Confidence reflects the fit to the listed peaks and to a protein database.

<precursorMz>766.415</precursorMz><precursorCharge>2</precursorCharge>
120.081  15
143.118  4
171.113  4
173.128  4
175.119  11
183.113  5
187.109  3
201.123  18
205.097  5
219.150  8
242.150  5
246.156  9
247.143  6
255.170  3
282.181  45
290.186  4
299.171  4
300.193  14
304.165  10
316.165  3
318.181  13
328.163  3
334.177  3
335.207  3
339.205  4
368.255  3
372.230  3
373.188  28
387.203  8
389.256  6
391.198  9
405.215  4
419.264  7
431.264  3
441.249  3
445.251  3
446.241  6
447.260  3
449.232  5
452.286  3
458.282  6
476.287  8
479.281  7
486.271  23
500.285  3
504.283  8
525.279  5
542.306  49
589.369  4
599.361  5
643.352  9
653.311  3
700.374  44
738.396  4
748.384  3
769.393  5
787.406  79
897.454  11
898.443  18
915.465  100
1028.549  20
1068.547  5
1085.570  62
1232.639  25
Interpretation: LSVFGIQSGTPAQAR
Confidence in the match: 99%
Modified residues: none; Formula: C67H110N20O21; Theoretical neutral mass: 1530.8154 Da; Intensity explained: 86%; Bonds covered: 12 of 14; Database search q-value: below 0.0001; Source protein: Probable septum site-determining protein MinC (minC, A1BB80); Residues: 87-101; Precursor neutral mass: 1530.815 Da; Stretches of unproven order: L1-S2, A12-Q13
Fragment assignments: y(1) (175.119), y(2) (246.156), y(4) (445.251), y(5) (542.306), y(6) (643.352), y(7) (700.374), y(8) (787.406), y(9) (915.465), y(10) (1028.549), y(11) (1085.570), y(12) (1232.639), b(2) (201.123), b(3) (300.193), b(4) (447.260), b(5) (504.283), y(5)-NH3 (525.279), y(8)-H2O (769.393), y(9)-H2O (897.454), y(9)-NH3 (898.443), y(9)-H2O++ (449.232), y(11)-NH3 (1068.547), b(2)-H2O (183.113), b(3)-H2O (282.181), b(5)-H2O (486.271), b(6)-H2O (599.361), a(2) (173.128), a(4) (419.264), a(5) (476.287), int GI-CO (143.118), int GI (171.113), int SV (187.109), int FG (205.097), int VF-CO (219.150), int IQ (242.150), int VF (247.143), int GIQ (299.171), int VFG (304.165), int SVF-H2O (316.165), int FGI (318.181), int SVF (334.177), int SVFG (391.198), int FGIQ (446.241), F immonium (120.081)

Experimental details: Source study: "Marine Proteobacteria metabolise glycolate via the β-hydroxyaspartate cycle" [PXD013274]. Species: Paracoccus denitrificans PD1222. The study asks how marine Proteobacteria assimilate glyoxylate derived from glycolate, and proposes the β-hydroxyaspartate cycle. The proteome of Paracoccus denitrificans grown on glycolate was compared with growth on succinate, with four replicate cultures per carbon source. Experimental condition: strain: PD1222; material: cells; time: mid-exponential phase; extract: SDS lysate, tryptic peptides (SP3). The peptides come from proteins digested with trypsin. The instrument was Q Exactive.